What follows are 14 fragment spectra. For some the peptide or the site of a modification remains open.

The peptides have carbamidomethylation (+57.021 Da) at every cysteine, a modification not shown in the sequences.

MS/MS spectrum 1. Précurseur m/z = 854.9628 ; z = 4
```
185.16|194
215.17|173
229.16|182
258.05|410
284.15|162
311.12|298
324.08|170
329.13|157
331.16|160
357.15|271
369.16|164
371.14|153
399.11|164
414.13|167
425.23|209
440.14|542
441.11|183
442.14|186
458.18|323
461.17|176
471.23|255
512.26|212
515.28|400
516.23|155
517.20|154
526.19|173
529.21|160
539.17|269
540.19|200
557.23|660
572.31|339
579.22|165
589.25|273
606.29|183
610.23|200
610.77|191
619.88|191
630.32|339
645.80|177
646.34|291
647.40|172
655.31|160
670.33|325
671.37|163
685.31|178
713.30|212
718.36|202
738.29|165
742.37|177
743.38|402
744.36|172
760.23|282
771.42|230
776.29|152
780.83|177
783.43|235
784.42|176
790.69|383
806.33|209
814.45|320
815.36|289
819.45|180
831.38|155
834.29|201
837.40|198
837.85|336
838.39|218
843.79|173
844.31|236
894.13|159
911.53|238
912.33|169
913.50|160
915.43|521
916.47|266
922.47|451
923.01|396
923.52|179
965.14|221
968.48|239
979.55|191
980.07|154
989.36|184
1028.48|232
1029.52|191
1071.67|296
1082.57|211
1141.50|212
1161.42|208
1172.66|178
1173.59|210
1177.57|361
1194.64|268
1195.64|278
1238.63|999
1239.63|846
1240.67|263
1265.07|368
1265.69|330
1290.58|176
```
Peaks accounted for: nothing assigned
Interpretation: no reliable match

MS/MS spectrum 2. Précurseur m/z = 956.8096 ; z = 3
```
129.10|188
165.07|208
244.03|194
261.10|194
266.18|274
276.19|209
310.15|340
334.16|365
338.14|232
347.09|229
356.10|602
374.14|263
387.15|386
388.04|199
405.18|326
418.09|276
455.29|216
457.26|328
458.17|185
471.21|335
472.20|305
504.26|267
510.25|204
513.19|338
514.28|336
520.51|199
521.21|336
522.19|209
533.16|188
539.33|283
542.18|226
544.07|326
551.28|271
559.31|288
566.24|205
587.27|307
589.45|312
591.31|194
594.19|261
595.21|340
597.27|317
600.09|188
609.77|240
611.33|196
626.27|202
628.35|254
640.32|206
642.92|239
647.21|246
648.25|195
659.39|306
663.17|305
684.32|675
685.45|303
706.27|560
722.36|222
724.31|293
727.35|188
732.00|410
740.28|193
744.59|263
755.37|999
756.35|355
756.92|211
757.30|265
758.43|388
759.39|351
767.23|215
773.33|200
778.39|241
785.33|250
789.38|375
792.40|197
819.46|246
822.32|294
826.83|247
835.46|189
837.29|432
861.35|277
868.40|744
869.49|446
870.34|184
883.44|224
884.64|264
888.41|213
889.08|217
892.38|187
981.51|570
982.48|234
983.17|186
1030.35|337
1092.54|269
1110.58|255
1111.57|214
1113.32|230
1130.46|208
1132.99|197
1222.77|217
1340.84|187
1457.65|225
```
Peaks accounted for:
- y2+, 310.15
- y3+, 457.26
- y6+, 684.32
- y7+, 755.37
- y8+, 868.40
- y9+, 981.51
- b3+, 244.03
- b7+, 724.31
- b8+, 837.29
- y1-H2O+, 129.10
- y10-NH3+, 1092.54
- b7-H2O+, 706.27
- b8-H2O+, 819.46
- y6+ isotope, 685.45
- y7+ isotope, 756.35
- y8+ isotope, 869.49
Interpretation: AATFSM(ox)VIYEPEEFQQLLAGLGFYK [very strong]
Bonds covered: 9 of 24

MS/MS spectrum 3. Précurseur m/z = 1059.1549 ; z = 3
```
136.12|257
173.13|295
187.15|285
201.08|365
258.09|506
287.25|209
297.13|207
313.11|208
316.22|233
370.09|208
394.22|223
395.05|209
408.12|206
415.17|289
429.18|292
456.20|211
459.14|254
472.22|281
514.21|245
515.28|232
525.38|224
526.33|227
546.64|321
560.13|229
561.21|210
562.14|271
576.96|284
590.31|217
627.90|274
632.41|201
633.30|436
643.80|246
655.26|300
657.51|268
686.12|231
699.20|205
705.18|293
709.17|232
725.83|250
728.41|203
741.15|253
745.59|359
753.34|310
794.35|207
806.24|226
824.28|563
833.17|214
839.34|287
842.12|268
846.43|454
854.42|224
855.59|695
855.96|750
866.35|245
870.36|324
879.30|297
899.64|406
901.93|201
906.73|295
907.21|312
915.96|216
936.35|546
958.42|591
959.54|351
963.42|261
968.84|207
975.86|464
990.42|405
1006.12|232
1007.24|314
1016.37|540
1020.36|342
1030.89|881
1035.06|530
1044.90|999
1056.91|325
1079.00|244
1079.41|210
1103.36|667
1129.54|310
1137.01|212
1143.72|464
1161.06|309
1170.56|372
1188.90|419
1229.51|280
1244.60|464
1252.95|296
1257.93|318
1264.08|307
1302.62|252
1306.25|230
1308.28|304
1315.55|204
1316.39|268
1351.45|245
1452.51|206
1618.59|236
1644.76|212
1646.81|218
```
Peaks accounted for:
- y9+, 1030.89
- y10+, 1143.72
- b10+, 1056.91
Interpretation: LPSNPCATTNACDKSTGPCISNPCGLRAR [weak]

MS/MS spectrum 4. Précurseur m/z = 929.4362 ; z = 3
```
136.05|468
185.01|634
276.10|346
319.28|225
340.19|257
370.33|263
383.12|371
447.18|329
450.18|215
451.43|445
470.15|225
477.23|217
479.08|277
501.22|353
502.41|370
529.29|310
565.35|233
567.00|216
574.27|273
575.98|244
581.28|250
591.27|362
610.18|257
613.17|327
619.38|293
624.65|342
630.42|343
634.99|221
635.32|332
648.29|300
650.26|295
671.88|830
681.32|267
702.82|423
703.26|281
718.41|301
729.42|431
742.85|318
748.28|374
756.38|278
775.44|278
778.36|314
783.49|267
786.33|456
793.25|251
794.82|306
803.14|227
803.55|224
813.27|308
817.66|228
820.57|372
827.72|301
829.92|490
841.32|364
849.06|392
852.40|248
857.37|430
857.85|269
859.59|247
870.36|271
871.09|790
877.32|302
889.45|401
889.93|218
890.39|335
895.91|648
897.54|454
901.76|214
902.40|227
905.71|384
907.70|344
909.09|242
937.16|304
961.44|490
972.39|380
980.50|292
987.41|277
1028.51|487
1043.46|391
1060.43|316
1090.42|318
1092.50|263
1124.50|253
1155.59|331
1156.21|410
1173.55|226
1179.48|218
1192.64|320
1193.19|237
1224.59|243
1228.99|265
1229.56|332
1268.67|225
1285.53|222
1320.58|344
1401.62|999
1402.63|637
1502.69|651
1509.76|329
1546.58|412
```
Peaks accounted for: nothing assigned
Interpretation: unassigned

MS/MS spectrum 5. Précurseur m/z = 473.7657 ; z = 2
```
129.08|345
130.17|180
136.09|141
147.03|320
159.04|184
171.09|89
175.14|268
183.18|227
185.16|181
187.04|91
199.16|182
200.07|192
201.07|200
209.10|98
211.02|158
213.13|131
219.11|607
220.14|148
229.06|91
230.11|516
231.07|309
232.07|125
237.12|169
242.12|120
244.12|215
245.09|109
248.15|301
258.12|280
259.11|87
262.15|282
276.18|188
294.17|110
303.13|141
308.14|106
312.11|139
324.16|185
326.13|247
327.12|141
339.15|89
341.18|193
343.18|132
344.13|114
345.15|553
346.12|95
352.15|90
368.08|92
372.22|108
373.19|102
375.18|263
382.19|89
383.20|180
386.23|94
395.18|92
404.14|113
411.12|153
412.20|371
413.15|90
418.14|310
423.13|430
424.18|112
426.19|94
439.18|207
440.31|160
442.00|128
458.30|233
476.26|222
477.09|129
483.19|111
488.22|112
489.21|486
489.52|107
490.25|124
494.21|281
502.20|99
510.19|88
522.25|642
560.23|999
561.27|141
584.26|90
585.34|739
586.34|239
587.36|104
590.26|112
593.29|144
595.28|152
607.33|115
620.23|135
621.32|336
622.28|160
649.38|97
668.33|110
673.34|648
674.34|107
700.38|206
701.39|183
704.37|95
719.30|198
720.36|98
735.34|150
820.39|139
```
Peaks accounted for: nothing assigned
Interpretation: unidentified

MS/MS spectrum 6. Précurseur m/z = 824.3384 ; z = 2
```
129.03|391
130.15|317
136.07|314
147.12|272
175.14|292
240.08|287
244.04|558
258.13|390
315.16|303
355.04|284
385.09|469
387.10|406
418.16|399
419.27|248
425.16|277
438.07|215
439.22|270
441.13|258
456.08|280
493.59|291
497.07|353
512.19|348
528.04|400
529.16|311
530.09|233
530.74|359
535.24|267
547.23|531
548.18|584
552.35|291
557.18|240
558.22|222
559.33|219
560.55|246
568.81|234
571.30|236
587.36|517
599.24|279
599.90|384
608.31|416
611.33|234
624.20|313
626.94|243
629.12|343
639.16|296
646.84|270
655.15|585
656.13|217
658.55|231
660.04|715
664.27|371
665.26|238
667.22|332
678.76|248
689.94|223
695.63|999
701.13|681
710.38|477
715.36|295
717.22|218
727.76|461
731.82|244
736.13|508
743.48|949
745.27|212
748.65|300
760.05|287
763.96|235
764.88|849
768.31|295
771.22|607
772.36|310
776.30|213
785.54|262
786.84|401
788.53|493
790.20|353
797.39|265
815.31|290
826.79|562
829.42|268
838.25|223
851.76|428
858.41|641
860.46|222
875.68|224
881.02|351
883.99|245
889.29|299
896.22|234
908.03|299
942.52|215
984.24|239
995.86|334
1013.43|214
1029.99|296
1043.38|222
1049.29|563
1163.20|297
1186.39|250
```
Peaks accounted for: nothing assigned
Interpretation: unassigned

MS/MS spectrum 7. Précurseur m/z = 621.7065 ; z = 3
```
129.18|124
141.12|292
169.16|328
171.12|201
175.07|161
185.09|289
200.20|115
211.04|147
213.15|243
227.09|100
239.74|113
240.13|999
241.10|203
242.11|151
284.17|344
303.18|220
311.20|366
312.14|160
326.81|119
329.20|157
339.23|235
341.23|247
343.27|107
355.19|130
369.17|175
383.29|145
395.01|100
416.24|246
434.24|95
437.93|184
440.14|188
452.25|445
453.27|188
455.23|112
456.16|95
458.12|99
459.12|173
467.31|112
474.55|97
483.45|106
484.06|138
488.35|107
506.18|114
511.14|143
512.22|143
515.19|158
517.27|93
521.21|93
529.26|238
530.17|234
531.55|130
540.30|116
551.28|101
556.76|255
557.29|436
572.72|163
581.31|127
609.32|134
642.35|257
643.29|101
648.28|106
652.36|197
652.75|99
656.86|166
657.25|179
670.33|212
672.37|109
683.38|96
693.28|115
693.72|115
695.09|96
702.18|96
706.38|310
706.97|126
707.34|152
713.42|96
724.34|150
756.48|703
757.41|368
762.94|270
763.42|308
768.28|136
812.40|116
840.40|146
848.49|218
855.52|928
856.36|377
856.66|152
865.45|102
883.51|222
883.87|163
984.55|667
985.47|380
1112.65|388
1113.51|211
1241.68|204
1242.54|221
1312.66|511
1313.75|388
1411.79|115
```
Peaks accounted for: nothing assigned
Interpretation: unidentified

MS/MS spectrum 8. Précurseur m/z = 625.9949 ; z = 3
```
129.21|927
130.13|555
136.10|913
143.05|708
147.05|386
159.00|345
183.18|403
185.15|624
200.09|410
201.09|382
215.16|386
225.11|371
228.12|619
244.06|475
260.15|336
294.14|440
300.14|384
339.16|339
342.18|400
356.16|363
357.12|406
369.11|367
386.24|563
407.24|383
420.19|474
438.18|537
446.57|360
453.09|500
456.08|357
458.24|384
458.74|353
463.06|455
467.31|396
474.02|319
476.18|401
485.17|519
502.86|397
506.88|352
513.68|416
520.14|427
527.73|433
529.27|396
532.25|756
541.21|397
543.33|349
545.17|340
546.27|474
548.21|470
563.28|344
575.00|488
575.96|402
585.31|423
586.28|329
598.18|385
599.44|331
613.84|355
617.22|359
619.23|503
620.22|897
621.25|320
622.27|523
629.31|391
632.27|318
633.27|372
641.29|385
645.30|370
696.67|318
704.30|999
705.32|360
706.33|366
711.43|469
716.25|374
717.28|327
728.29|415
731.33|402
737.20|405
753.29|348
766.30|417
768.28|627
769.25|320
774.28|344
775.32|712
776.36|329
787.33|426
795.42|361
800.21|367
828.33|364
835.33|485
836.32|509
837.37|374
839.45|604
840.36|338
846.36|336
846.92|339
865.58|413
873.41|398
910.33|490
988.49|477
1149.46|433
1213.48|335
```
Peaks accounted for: nothing assigned
Interpretation: no confident match

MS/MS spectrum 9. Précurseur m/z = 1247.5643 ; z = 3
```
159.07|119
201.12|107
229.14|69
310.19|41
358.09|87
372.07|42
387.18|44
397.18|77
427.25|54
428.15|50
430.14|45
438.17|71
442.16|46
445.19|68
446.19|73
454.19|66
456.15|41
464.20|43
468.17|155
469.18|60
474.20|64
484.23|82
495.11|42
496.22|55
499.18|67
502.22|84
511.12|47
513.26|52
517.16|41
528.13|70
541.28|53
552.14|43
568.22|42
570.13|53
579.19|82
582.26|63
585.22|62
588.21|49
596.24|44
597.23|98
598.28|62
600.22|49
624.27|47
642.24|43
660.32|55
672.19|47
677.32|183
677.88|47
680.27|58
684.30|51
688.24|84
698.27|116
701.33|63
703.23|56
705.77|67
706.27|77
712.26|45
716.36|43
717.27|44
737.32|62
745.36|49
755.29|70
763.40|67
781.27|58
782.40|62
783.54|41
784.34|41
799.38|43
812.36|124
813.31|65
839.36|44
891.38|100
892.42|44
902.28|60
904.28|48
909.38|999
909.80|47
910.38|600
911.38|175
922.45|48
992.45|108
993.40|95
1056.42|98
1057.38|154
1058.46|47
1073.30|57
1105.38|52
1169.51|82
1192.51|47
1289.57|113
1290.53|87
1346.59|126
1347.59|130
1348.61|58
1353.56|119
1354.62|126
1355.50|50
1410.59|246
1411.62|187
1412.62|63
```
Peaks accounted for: nothing assigned
Interpretation: no peptide assigned

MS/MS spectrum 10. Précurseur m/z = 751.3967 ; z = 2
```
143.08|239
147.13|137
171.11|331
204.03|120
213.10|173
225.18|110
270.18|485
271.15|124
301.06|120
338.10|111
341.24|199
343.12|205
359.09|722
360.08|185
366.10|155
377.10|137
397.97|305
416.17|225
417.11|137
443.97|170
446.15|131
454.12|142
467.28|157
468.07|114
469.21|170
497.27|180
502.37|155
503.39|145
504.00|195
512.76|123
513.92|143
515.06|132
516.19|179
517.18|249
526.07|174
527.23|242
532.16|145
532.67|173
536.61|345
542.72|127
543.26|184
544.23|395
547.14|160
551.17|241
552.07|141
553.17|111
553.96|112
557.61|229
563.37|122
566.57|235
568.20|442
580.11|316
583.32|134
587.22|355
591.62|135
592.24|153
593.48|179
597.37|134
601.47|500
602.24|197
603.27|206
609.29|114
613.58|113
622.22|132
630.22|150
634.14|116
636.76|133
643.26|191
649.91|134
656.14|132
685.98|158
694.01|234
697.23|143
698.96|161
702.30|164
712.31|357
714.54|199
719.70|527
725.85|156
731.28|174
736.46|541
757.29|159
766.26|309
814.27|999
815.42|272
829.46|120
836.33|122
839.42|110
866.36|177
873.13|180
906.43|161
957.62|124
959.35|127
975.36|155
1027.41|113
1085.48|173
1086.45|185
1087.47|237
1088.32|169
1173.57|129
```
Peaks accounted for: nothing assigned
Interpretation: no reliable match

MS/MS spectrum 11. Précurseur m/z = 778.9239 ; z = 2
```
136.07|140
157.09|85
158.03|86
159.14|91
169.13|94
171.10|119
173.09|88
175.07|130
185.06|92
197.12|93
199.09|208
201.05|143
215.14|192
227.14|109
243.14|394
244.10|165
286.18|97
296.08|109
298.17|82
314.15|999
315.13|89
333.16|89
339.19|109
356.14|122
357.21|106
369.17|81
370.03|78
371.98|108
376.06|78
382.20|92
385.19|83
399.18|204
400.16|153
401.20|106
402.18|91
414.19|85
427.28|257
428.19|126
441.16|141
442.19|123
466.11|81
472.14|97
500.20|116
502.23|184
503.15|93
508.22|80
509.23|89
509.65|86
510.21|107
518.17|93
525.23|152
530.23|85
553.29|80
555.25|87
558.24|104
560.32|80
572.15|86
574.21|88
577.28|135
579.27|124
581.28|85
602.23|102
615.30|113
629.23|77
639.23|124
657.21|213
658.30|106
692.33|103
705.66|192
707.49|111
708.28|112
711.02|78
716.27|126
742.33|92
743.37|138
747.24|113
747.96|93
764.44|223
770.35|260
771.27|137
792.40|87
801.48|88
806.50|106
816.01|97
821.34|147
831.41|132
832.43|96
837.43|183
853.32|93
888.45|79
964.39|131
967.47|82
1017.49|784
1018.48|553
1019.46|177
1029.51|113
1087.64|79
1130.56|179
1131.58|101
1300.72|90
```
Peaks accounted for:
- y5+, 577.28
- y6+, 692.33
- y7+, 821.34
- y9+, 1017.49
- y9++, 509.23
- y10+, 1130.56
- b2+, 243.14
- b3+, 314.15
- b4+, 427.28
- y5-NH3+, 560.32
- b3-H2O+, 296.08
- a2+, 215.14
- a3+, 286.18
- y9+ isotope, 1018.48
- y10+ isotope, 1131.58
Interpretation: IEAIIPVEDSEITK [strong]
Bonds covered: 7 of 13

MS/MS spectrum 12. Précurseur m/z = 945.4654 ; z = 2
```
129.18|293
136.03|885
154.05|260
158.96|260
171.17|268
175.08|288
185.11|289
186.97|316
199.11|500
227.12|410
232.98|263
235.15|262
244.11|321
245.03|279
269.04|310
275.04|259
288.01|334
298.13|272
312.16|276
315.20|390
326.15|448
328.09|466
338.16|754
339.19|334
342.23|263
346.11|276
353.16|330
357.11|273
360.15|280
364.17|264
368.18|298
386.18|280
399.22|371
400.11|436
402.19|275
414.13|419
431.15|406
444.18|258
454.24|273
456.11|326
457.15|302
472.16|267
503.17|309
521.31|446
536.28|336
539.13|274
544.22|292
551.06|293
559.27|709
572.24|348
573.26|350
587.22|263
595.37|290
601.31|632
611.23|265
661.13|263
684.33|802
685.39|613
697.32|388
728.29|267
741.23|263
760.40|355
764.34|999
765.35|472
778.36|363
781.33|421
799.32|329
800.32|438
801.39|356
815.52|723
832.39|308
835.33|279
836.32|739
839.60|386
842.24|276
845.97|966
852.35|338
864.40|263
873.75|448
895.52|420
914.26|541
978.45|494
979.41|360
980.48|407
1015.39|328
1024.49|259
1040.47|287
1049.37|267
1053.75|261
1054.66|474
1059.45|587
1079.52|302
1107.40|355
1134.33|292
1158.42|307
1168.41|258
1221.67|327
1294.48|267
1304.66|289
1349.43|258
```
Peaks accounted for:
- y5+, 521.31
- y8+, 835.33
- y10+, 1134.33
- y11+, 1221.67
- y11++, 611.23
- y16++, 845.97
- b4+, 315.20
- b5+, 386.18
- b5-H2O+, 368.18
- b2+ or y1-H2O+, 129.18
- imm(W), 158.96
Interpretation: AGADAVIASLWNAEDGTTK [weak]

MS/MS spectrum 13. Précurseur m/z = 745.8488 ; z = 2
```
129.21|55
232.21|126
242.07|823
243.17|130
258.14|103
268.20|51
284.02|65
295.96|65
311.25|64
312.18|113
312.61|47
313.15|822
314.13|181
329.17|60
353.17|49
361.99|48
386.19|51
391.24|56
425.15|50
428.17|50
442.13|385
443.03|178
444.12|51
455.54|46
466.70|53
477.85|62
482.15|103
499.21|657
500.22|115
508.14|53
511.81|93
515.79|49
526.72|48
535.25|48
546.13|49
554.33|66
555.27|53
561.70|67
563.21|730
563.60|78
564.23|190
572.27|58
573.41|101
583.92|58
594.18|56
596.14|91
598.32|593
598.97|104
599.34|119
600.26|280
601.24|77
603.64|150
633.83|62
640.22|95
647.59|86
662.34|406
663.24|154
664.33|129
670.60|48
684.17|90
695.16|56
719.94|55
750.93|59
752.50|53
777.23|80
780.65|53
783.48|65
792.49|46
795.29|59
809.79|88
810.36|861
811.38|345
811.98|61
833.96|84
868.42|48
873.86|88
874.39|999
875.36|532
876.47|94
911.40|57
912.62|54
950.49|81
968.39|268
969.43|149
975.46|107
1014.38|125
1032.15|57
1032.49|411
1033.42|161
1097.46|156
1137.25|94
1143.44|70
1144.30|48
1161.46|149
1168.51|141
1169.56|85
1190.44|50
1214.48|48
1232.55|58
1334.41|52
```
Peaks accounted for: nothing assigned
Interpretation: none found

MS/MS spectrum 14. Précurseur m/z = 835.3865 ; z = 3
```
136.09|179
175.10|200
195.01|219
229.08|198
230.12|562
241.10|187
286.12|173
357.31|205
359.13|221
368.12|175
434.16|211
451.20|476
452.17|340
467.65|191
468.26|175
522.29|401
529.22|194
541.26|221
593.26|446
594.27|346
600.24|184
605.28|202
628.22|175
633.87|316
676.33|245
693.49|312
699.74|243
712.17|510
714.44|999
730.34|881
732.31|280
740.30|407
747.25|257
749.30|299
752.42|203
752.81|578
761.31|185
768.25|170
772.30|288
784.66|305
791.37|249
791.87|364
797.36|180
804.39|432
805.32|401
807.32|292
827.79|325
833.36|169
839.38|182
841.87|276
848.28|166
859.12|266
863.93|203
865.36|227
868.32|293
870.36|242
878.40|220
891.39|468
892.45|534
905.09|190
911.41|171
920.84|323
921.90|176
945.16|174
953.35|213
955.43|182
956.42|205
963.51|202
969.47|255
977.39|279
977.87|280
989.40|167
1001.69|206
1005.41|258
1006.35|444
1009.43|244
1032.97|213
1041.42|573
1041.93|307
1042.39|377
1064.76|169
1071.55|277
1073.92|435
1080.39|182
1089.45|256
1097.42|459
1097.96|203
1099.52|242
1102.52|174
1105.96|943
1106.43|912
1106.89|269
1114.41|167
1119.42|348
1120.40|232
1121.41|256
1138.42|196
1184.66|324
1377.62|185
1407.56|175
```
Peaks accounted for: nothing assigned
Interpretation: unknown

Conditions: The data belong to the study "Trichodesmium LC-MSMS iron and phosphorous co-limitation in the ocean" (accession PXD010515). Sample species: Trichodesmium erythraeum IMS101. Experimental condition: strain: IMS101. Protein cleavage by trypsin. MS used: Orbitrap Fusion. Fragments were measured at unit resolution, so match them within 0.5 m/z.